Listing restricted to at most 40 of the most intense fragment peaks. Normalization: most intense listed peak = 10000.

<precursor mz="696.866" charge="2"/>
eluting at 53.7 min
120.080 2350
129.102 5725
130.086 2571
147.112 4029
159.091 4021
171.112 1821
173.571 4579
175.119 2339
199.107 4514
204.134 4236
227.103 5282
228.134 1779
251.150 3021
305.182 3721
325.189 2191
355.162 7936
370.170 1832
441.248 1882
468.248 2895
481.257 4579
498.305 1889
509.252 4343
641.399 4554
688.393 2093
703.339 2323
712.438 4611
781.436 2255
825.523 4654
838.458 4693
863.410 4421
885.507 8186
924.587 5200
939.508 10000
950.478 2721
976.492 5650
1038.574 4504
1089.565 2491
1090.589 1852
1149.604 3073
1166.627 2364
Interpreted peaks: 147.112 [y1]; 498.305 [y4]; 781.436 [y6]; 838.458 [y7]; 939.508 [y8]; 1038.574 [y9]; 1166.627 [y10]; 227.103 [b2]; 355.162 [b3]; 129.102 [y1-H2O]; 130.086 [y1-NH3]; 1149.604 [y10-NH3]; 199.107 [a2]; 159.091 [imm(W)]
Candidate: PEQVTGPWHTLK (confident, 99%)
Calculated mass: 1391.7197 Da; Share of listed intensity explained: 41%; Cleavages seen: 7 of 11; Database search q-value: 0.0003; Taxon: Mus musculus

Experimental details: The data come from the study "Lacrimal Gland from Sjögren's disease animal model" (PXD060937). The sample under study is from Mus musculus. The sample: material: lacrimal gland; strain: NOR/LtJ (NOD-derived); health: Sjögren's disease model (dry eye); time: 38 weeks of age; extract: urea lysate, S-Trap tryptic digest. Proteins were digested with trypsin. For these measurements the instrument was Orbitrap Fusion ETD and fragmentation was done by HCD.